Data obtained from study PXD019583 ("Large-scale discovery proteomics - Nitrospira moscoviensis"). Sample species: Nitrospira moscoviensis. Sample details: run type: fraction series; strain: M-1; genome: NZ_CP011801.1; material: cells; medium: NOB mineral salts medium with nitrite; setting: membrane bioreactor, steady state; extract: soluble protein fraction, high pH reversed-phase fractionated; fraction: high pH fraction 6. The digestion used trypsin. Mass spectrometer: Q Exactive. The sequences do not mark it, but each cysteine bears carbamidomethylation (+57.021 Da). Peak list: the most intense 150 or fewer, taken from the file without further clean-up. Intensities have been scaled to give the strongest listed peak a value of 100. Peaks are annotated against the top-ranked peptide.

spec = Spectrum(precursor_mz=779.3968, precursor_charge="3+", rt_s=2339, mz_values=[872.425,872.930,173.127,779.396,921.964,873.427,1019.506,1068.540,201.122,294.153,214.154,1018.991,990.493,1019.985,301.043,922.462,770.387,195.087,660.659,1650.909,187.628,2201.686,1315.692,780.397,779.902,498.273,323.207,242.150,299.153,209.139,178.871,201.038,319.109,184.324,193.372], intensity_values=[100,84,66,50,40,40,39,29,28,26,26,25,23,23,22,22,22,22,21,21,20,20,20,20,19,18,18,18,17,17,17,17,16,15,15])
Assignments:
872.43	y17++
921.96	y18++
990.49	y19++
1018.99	y20++
1068.54	y21++
201.12	b2
498.27	y4-NH3
770.39	y16-H2O++
173.13	a2
779.40	precursor+++
195.09	int(GH)
294.15	int(VGH)
872.93	y17++ isotope
873.43	y17++ 2nd isotope
922.46	y18++ isotope
Likeliest peptide: TVVGHVWQAQESAGAGATAPSRR (prob. 60%); or other (prob. 40%)